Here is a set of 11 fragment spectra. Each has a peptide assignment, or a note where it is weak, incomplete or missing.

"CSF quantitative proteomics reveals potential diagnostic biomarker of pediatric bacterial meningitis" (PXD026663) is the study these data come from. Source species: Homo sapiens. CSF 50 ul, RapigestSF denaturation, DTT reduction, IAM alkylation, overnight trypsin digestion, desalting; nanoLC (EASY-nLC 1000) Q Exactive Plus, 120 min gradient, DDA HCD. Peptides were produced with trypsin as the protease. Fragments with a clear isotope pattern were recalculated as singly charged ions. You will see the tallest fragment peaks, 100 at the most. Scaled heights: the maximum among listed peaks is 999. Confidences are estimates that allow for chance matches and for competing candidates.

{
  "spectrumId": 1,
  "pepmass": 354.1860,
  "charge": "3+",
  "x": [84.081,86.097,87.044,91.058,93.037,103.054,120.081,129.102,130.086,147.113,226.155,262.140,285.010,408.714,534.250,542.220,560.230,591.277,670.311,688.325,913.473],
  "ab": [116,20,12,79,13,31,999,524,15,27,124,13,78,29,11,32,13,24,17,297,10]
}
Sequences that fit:
* FPKPGGSQDK - high, 99%
Assigned peaks:
K-17 immonium 84.081
F immonium 120.081
y1-18 129.102
y1-17 130.086
y1 147.113
int. PK 226.155
y2 262.140
y8^2 408.714
y5 534.250
int. PGGSQD 542.220
y6 591.277
y7-18 670.311
y7 688.325
y9 913.473

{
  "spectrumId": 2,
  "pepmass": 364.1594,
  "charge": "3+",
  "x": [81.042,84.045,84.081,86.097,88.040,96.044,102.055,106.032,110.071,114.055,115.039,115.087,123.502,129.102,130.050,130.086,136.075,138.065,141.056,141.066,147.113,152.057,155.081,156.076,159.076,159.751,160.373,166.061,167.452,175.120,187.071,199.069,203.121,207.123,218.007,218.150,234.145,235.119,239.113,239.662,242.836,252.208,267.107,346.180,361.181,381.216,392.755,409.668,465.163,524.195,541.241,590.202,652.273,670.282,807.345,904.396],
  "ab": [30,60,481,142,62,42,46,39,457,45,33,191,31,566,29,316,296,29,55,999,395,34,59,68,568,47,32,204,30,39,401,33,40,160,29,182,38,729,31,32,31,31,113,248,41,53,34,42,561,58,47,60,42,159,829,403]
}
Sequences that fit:
* ADPHEC[Carbamidomethyl]YAK - high, 99%
Assigned peaks:
E-18 immonium 84.045
K-17 immonium 84.081
D immonium 88.040
E immonium 102.055
H immonium 110.071
y1-18 129.102
y1-17 130.086
Y immonium 136.075
y1 147.113
a2 159.076
b2 187.071
int. PH-28 207.123
y2 218.150
int. PH 235.119
int. HE-28 239.113
int. HE 267.107
y3 381.216
int. PHEC[Carbamidomethyl] 524.195
y4 541.241
int. HEC[Carbamidomethyl]Y 590.202
y5-18 652.273
y5 670.282
y6 807.345
y7 904.396

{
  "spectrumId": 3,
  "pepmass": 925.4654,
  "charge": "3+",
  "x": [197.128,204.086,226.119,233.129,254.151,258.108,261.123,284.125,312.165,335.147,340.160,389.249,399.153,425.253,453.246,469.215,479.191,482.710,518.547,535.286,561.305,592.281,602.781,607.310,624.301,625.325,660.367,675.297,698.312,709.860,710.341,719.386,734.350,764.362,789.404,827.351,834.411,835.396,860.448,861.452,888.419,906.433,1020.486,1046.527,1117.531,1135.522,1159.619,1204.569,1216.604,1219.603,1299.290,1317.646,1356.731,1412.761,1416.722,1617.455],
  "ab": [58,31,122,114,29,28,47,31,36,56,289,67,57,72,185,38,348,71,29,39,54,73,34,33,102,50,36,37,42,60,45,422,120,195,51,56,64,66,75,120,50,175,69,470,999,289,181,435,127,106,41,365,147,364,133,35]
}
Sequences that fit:
* AAPYW[Dioxidation]ITAPQNLVLSPGEDGTLIC[Carbamidomethyl]R - very low, 35%
* other - medium, 65%
Assigned peaks:
int. PGE 284.125
y2 335.147
int. PQN 340.160
int. PGED 399.153
int. PQNL 453.246
int. PYW[Dioxidation] 479.191
int. PYW[Dioxidation]I 592.281
y11^2 602.781
y6 719.386
b6 734.350
int. PYW[Dioxidation]ITA 764.362
y7 834.411
b7 835.396
b8-18 888.419
b8 906.433
y9 1020.486
y10 1117.531
y11 1204.569
y12 1317.646
y13 1416.722

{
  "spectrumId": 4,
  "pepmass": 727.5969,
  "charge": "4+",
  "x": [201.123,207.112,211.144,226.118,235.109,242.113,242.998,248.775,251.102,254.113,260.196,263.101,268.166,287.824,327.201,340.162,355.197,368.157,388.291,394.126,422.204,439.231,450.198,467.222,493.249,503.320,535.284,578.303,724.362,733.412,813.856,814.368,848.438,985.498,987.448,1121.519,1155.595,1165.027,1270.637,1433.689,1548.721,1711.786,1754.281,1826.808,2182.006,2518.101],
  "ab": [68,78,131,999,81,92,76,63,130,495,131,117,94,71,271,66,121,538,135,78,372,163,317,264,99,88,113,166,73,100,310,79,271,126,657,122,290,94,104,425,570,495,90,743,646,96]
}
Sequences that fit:
* N[Ammonia-loss]GVNVISGPIFDYDYDGLHDTEDKIK - low, 60%
* NGVN[Ammonia-loss]VISGPIFDYDYDGLHDTEDKIK - very low, 10%
* other - very low, 30%
Assigned peaks, assuming the first:
int. IS 201.123
int. PI 211.144
a3 226.118
int. FD-28 235.109
int. SGP 242.113
b3 254.113
y2 260.196
int. FD 263.101
int. GPI 268.166
int. NVI 327.201
a4 340.162
int. ISGP 355.197
b4 368.157
y3 388.291
int. DYD 394.126
a5 439.231
b5-17 450.198
b5 467.222
y8^2 493.249
y4 503.320
y10^2 578.303
b8 724.362
y6 733.412
y7 848.438
y8 985.498
y16^2 987.448
y10 1155.595
y11 1270.637
y12 1433.689
y13 1548.721
y14 1711.786
y15 1826.808

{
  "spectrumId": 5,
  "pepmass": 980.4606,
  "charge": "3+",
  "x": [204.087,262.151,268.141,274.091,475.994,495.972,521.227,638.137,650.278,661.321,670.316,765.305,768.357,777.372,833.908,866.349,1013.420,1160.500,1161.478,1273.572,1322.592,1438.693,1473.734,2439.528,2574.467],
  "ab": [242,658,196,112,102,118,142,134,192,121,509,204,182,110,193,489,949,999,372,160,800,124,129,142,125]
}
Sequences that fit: none found

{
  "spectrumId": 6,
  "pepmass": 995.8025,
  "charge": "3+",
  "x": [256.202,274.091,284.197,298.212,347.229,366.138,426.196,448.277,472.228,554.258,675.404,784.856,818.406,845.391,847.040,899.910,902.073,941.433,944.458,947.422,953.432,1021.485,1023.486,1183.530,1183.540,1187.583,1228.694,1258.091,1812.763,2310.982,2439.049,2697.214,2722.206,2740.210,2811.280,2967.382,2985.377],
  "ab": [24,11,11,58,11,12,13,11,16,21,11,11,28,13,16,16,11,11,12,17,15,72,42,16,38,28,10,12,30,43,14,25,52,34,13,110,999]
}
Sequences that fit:
* WERPFEVKDTEEEDFHVDQVTTVK plus a sodium ion in place of a proton (+21.982 Da), site not determined - low, 40%
* other - low, 60%
Assigned peaks:
y3 347.229
y4 448.277
b3 472.228
y6 675.404
y13^2 784.856
b6 845.391
y15^2 899.910
b7 944.458
y17^2 1021.485
b9 1187.583
b18 2310.982
b19 2439.049
b22-18 2722.206
b22 2740.210
p 2985.377

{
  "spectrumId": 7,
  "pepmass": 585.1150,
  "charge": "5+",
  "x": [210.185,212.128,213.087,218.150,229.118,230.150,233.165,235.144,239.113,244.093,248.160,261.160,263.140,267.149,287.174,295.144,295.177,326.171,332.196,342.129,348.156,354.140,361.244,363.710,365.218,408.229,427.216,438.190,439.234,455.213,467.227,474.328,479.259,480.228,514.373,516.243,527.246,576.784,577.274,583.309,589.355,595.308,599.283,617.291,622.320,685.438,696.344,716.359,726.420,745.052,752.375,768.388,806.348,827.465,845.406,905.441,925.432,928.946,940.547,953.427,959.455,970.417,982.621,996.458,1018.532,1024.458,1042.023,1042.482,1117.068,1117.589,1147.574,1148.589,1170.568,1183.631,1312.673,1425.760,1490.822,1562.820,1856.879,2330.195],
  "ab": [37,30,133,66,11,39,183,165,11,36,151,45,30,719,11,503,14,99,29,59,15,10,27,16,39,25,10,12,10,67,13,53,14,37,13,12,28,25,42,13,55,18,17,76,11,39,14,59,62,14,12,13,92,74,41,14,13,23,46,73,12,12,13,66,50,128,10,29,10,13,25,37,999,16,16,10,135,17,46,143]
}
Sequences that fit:
* AIFFLPDEGKLQHLENELTHDIITK - high, 99%
Assigned peaks:
y2-18 230.150
y2 248.160
y5^2 295.177
b3 332.196
y3 361.244
y6^2 363.710
y4 474.328
b4 479.259
y10-18^2 583.309
y5 589.355
y6 726.420
y19^3 745.052
y7 827.465
y8 940.547
y19^2 1117.068
y10 1183.631
y11 1312.673
y12 1425.760
y13 1562.820
y20 2330.195

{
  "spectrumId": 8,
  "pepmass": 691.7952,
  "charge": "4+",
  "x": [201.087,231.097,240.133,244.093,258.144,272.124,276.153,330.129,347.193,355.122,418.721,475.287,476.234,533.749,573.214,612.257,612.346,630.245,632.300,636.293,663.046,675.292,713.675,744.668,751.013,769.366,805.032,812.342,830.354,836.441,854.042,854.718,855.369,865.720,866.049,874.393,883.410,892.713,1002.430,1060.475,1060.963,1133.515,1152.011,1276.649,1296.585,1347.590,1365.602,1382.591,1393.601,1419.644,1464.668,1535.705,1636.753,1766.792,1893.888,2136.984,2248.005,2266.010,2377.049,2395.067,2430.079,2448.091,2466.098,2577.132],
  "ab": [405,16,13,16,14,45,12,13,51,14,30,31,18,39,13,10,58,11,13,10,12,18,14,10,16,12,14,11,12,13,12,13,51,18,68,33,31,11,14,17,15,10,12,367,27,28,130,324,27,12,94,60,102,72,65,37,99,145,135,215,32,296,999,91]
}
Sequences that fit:
* AEAEENEKETAVS[Phospho]TEDDSHHKAEK - fairly high, 85%
* AEAEENEKETAVST[Phospho]EDDSHHKAEK - very low, 5%
* AEAEENEKET[Phospho]AVSTEDDSHHKAEK - very low, 5%
Assigned peaks, assuming the first:
b2 201.087
int. ET 231.097
int. EN 244.093
y2-18 258.144
b3 272.124
y2 276.153
int. EAE 330.129
y3 347.193
y7^2 418.721
y4 475.287
y8^2 476.234
y9^2 533.749
y5 612.346
y7 836.441
y22^3 855.369
y16-98^2 883.410
y18^2 1060.963
y20-98^2 1133.515
y11 1296.585
y12-98 1365.602
y13-98 1464.668
y14-98 1535.705
y15-98 1636.753
y17-98 1893.888
y19-98 2136.984
y20-98 2266.010
y21-98 2395.067
y22-98 2466.098

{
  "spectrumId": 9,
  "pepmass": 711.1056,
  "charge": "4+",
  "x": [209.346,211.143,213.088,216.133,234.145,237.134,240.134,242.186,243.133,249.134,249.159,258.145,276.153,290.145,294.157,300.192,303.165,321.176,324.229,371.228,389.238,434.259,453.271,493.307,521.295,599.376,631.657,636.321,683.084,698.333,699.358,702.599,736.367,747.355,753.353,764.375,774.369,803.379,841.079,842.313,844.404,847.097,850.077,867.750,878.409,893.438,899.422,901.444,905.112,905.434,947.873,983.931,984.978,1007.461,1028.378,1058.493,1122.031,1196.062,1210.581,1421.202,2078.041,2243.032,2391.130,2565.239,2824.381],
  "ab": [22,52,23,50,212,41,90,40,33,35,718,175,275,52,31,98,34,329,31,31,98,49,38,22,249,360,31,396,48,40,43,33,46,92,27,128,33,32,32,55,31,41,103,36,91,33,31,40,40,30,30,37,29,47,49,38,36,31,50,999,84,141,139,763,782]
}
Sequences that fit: no reliable match

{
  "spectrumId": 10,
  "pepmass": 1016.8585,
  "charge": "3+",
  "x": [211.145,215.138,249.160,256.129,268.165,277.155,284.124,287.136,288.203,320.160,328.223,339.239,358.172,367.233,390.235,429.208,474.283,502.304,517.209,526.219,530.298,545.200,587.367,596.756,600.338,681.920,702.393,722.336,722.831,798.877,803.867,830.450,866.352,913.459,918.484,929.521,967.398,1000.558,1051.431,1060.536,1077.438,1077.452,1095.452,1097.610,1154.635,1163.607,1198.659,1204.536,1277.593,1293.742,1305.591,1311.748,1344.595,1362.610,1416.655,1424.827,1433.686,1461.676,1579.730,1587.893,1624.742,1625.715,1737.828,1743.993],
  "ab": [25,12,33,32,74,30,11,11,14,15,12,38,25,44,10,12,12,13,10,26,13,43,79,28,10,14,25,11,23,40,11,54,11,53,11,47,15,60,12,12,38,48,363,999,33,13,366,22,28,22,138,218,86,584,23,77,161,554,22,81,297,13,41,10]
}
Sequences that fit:
* [Carbamidomethyl]-TPEC[Carbamidomethyl]PSHTQPLGVYLLTPAVQDLWLR - medium, 70%
* other - very low, 30%
Assigned peaks:
int. PL 211.145
int. LT 215.138
int. YL-28 249.160
b2 256.129
int. PLG 268.165
int. YL 277.155
y2 288.203
int. GVY 320.160
int. LLT 328.223
int. PLGV 367.233
y3 474.283
a4 517.209
int. PLGVY 530.298
b4 545.200
y4 587.367
b10^2 596.756
y5 702.393
b13-18^2 722.336
b13-17^2 722.831
b14-18^2 803.867
y6 830.450
b7 866.352
y7 929.521
b8 967.398
y8 1000.558
b19^2 1060.536
b9-18 1077.438
b9 1095.452
y9 1097.610
y10 1198.659
a11 1277.593
y11-18 1293.742
b11 1305.591
y11 1311.748
b12-18 1344.595
b12 1362.610
y12 1424.827
a13 1433.686
b13 1461.676
y13 1587.893
b14 1624.742
b15 1737.828
y15 1743.993

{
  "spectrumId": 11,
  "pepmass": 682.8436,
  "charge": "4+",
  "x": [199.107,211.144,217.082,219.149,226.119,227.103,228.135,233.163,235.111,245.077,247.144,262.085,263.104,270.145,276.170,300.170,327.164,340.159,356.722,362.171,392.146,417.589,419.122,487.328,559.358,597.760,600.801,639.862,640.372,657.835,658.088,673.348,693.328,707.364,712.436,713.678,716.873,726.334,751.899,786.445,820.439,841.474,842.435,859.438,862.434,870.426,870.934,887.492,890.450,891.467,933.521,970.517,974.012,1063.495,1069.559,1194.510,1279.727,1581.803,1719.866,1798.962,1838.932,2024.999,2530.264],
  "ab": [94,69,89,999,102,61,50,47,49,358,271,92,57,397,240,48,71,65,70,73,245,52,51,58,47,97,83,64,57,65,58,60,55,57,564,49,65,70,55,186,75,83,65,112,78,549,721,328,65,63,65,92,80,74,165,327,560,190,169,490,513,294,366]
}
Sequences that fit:
* TPSAAYLWVGTGASEAEKTGAQELLR + a sodium ion in place of a proton (+21.982 Da) (site open) - low, 40%
* other - low, 60%
Assigned peaks:
b2 199.107
y5-18 640.372
y7 786.445
y17^2 870.426
y17^2+i 870.934
y8 887.492
b8 890.450
y20^2 1069.559
y15 1581.803
y18 1838.932
y19 2024.999
y24 2530.264